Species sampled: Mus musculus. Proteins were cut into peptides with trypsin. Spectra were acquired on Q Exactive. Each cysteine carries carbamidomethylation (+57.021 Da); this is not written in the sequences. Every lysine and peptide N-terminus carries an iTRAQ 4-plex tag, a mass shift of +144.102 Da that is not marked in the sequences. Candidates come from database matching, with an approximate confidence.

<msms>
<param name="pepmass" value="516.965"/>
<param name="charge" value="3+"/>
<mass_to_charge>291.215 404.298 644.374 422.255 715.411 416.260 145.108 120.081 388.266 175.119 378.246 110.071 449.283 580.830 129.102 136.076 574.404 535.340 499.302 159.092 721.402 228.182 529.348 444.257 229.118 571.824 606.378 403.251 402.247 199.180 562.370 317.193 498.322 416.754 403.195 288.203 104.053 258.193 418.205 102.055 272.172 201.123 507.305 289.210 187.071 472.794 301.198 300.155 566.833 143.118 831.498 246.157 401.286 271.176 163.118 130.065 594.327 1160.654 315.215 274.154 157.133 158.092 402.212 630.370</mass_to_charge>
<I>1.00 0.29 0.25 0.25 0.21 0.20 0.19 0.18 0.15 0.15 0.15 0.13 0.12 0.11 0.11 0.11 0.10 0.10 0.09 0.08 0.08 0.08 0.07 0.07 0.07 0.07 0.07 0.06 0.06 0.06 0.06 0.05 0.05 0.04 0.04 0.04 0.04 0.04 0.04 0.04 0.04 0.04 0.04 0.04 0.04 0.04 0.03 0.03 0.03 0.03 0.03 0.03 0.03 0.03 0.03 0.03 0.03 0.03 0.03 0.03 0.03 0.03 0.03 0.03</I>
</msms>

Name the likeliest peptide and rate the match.
TAVLDAIDALMK, very high, 99%

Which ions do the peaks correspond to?
291.215 is y1 | 422.255 is y2 | 535.340 is y3 | 606.378 is y4 | 721.402 is y5 | 246.157 is b1 | 317.193 is b2 | 416.260 is b3 | 529.348 is b4 | 644.374 is b5 | 715.411 is b6 | 444.257 is y7-H2O²⁺ | 388.266 is a3 | 187.071 is internal DA | 201.123 is internal LD-CO | 229.118 is internal LD | 300.155 is internal LDA | 104.053 is imm M | 145.108 is whole tag

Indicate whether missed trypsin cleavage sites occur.
Zero.

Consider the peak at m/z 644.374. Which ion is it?
Identity of m/z 644.374: b5 - the first 5 residues (TAVLD), charge 1+.

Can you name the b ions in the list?
b1, b2, b3, b4, b5 and b6.